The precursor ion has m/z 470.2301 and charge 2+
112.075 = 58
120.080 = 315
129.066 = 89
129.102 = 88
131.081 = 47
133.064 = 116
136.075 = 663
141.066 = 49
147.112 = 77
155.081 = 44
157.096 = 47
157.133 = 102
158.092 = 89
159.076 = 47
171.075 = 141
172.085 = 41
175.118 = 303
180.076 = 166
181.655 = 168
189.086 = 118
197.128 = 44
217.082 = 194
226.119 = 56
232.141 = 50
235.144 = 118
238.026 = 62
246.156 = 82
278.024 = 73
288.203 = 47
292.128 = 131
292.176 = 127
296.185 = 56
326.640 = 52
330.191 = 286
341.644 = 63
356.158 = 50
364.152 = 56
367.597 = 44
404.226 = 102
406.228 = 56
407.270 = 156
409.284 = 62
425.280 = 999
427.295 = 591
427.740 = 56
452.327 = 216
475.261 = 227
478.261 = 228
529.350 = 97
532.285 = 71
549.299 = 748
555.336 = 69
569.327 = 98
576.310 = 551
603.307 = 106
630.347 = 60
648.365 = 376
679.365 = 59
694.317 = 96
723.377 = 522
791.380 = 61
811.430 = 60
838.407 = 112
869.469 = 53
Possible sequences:
#1 TDFTAQTR	firm
Chemical formula: C39H62N12O15
Theoretical neutral mass: 938.4458 Da
Share of listed intensity explained: 25%
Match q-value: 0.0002
Observed mass: 938.446 Da
Annotation:
mz,ion
576.310,y5
723.377,y6
120.080,imm(F)
175.118,y1
475.261,y4
217.082,b2
189.086,a2
838.407,y7
404.226,y3
158.092,y1-NH3
364.152,b3
Apparently also in the isolation window: AGYVATTTR, 2+, precursor 470.25. Ions: b2 129.066, b3 292.128, y4 478.261, y5 549.299, y6 648.365, y7 811.430

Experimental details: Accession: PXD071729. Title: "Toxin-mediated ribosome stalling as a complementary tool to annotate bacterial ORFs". Sample from Mycobacterium tuberculosis H37Rv. Protease: trypsin. MS used: Orbitrap Eclipse.